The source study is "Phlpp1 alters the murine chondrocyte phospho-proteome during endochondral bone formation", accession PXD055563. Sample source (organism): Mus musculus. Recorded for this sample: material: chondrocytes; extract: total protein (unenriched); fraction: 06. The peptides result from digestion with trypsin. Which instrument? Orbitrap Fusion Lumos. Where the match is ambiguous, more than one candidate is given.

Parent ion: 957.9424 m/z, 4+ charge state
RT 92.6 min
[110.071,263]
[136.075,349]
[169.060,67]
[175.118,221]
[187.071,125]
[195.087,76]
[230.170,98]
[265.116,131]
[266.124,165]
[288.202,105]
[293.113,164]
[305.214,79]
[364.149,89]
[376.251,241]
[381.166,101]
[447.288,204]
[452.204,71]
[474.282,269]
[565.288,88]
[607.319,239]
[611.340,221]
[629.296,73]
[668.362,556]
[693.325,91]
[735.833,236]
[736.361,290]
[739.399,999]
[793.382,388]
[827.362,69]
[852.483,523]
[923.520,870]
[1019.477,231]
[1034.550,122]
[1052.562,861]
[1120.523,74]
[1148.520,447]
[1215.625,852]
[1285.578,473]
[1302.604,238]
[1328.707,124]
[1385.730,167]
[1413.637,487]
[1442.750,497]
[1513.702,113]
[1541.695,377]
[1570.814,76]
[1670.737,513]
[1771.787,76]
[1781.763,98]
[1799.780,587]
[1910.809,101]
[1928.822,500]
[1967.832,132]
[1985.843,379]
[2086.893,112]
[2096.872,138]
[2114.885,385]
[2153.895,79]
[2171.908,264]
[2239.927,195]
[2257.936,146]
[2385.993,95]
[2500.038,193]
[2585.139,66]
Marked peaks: H immonium at 110.071, Y immonium at 136.075, internal EG-H2O at 169.060, y1 at 175.118, internal EG at 187.071, internal GH at 195.087, internal YE-CO at 265.116, internal HQ at 266.124, y2 at 288.202, internal YE at 293.113, whole tag at 305.214, internal YEA at 364.149, b1 at 376.251, internal GHW at 381.166, b2 at 447.288, internal AGHW at 452.204, y3 at 474.282, b3 at 607.319, y4 at 611.340, y5 at 668.362, b11++ at 735.833, b4 at 736.361, y6 at 739.399, b5 at 793.382, b13-NH3++ at 827.362, y7 at 852.483, y8 at 923.520, b7 at 1019.477, y9-H2O at 1034.550, y9 at 1052.562, a8 at 1120.523, b8 at 1148.520, y10 at 1215.625, b9 at 1285.578, y11 at 1328.707, y12 at 1385.730, b10 at 1413.637, y13 at 1442.750, a12 at 1513.702, b12 at 1541.695, y14 at 1570.814, b13 at 1670.737, a14 at 1771.787, b14-H2O at 1781.763, b14 at 1799.780, b15-H2O at 1910.809, b15 at 1928.822, b16-H2O at 1967.832, b16 at 1985.843, a17 at 2086.893, b17-H2O at 2096.872, b17 at 2114.885, b18-H2O at 2153.895, b18 at 2171.908
Interpretation: [TMTpro]-AAC[Carbamidomethyl]EGPEEHQGAEEEGEGSQGGLYEAIAGHWIR - 0.99
Modified residues: a TMTpro tag on the N-terminus and carbamidomethylation on C3 | Elemental formula: C156[13C]7H243N45[15N]2O58S | Theoretical neutral mass: 3827.7406 Da | Precursor mass error: -0.0 ppm | Explained intensity: 92% | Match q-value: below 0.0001 | Source protein: Prolyl 3-hydroxylase 3 (P3h3, Q8CG70) | Species: Mus musculus | Residues whose order the peaks leave open: P6-E7